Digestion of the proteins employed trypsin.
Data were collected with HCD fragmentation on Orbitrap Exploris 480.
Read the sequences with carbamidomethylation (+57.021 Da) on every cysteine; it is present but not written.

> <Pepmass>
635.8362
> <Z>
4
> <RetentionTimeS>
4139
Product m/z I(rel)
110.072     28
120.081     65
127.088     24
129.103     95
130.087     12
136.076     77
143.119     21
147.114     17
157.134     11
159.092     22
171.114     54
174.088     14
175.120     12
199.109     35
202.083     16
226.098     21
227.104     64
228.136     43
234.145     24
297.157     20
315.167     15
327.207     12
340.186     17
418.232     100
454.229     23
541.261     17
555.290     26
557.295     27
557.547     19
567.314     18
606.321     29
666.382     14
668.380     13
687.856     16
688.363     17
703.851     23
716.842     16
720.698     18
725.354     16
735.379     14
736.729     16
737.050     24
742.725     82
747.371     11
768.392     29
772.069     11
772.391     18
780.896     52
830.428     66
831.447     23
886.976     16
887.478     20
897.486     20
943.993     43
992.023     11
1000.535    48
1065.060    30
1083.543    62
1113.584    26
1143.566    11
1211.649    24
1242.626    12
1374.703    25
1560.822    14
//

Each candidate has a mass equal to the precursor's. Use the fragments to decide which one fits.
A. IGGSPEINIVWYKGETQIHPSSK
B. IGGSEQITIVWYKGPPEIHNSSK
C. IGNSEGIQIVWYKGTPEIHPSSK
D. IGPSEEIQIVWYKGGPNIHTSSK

Choice A (IGGSPEINIVWYKGETQIHPSSK). Matched fragment ions of the b and y series: 24 for A, 7 for B, 7 for C and 3 for D.

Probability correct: 99%
Assignments: 110.07 -> immonium H, 129.10 -> y1-H2O, 130.09 -> y1-NH3, 136.08 -> immonium Y, 143.12 -> a2, 147.11 -> y1, 159.09 -> immonium W, 171.11 -> b2, 199.11 -> int(PE-CO), 202.08 -> int(GGS), 227.10 -> int(PE), 228.14 -> b3, 234.15 -> y2, 297.16 -> b4-H2O, 315.17 -> b4, 340.19 -> int(PEI), 418.23 -> y4, 454.23 -> int(PEIN), 541.26 -> b6, 555.29 -> y5, 567.31 -> int(PEINI), 606.32 -> y11^2, 666.38 -> int(PEINIV), 668.38 -> y6, 687.86 -> y12^2, 688.36 -> y12^2+i, 742.73 -> y19^3, 768.39 -> b8, 772.39 -> y13-NH3^2, 780.90 -> y13^2, 830.43 -> y14^2, 886.98 -> y15^2, 887.48 -> y15^2+i, 897.49 -> y8, 943.99 -> y16^2, 992.02 -> y17-NH3^2, 1000.54 -> y17^2, 1065.06 -> y18^2, 1083.54 -> y10, 1113.58 -> y19^2, 1211.65 -> y11, 1374.70 -> y12